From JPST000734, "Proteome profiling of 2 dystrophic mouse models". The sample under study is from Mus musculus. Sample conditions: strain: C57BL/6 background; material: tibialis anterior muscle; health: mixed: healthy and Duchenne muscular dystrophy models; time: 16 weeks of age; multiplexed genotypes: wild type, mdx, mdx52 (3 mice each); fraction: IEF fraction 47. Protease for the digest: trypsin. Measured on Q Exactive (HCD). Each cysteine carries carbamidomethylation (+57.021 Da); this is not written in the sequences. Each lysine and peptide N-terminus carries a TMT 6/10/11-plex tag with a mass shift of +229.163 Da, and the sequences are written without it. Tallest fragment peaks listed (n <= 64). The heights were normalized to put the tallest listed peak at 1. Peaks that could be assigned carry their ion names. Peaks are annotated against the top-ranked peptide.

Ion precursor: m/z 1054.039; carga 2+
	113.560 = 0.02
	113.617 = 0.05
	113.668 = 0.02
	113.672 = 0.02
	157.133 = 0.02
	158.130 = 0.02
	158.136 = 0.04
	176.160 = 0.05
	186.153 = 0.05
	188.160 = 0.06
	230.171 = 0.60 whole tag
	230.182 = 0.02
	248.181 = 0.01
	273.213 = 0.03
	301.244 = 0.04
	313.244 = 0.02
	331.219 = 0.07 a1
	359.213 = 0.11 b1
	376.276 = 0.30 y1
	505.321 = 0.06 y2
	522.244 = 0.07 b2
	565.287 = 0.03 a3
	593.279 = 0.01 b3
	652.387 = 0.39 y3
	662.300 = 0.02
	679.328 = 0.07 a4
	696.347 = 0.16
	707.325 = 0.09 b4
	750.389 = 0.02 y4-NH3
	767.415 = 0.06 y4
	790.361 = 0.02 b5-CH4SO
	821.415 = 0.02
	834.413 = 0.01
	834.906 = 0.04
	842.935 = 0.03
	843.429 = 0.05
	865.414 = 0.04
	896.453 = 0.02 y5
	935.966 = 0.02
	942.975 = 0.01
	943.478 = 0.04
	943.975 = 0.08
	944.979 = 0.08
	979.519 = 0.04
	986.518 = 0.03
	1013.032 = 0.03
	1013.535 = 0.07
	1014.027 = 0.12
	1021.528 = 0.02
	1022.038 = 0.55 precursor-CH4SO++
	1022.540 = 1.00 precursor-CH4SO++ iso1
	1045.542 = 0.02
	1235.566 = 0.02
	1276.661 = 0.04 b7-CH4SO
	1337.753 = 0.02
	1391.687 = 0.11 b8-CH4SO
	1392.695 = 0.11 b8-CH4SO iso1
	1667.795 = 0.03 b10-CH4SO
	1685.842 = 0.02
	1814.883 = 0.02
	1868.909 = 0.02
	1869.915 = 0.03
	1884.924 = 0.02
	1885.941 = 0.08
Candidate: EM(diox)ANM(ox)KEDFEK
Confidence in the match: 0.90
Calculated mass: 2106.0582 Da; Protein: Myosin-4 (Myh4, Q5SX39); Location: 852-862; Observed mass: 2106.063 Da